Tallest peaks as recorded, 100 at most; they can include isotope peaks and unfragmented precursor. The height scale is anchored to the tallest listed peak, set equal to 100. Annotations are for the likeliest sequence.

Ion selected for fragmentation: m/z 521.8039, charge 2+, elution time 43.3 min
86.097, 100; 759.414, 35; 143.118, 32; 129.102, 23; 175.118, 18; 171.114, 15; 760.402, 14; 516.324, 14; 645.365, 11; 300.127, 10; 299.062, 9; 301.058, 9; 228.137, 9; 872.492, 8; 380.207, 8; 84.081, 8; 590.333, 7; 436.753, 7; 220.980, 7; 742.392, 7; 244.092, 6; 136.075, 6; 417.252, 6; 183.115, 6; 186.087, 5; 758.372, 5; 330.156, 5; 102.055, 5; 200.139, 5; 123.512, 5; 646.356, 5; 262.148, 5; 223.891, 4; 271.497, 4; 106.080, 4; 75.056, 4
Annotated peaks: {"175.118": "y1", "417.252": "y3", "516.324": "y4", "645.365": "y5", "759.414": "y6", "380.207": "y6++", "872.492": "y7", "436.753": "y7++", "171.114": "b2", "742.392": "y6-NH3", "143.118": "a2", "244.092": "internal NE", "84.081": "immonium K-NH3", "86.097": "immonium L/I", "102.055": "immonium E"}
Proposed peptides:
* GLINEVNKR (confident, 99%)
Modified residues: none; Elemental formula: C44H79N15O14; Calculated mass: 1041.5931 Da; Precursor error: +0.1 ppm; Share of listed intensity explained: 65%; Protein's organism: Streptococcus pneumoniae; Precursor neutral mass: 1041.593 Da

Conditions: Species listed for the study: Streptococcus pneumoniae TIGR4 and Streptococcus pneumoniae D39. Experimental condition: strain: D39; genotype: wild type; material: cell lysate; extract: size-exclusion fractions 4-5, >10 kDa, SDS-PAGE band. Cleavage enzyme: trypsin. The instrument used was Q Exactive HF.